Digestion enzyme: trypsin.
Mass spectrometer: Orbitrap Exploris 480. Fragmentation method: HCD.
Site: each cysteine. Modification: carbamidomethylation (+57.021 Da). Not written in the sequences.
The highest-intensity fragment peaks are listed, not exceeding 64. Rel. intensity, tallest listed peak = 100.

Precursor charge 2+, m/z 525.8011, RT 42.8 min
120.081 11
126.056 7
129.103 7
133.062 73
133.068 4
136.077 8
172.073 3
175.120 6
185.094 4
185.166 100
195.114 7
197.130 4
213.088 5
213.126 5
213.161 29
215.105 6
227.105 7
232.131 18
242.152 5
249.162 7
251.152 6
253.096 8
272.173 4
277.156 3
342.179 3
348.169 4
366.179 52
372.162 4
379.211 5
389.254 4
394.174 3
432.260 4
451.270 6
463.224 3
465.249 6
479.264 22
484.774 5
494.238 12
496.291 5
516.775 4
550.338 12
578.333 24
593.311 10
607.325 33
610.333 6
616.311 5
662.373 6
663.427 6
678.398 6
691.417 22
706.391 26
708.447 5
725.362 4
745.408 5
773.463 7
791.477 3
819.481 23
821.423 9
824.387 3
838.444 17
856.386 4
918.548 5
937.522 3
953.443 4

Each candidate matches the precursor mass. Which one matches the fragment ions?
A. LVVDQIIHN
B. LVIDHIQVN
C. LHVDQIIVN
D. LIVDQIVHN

B, i.e. LVIDHIQVN. Matches among the b and y ions: 6 for A, 11 for B, 9 for C and 5 for D.

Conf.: very strong
Labelled peaks: 185.166 a2 | 133.062 y1 | 366.179 internal-IDH | 213.161 b2 | 578.333 b5 | 819.481 b7 | 479.264 internal-IDHI | 691.417 b6 | 232.131 y2 | 838.444 y7 | 550.338 a5 | 494.238 internal-DHIQ | 593.311 y5-NH3 | 821.423 y7-NH3 | 253.096 internal-DH | 251.152 internal-HI | 465.249 internal-VIDH | 663.427 a6 | 215.105 y2-NH3 | 610.333 y5 | 379.211 internal-HIQ | 242.152 internal-IQ | 918.548 b8 | 725.362 y6 | 937.522 y8 | 342.179 y3-H2O | 791.477 a7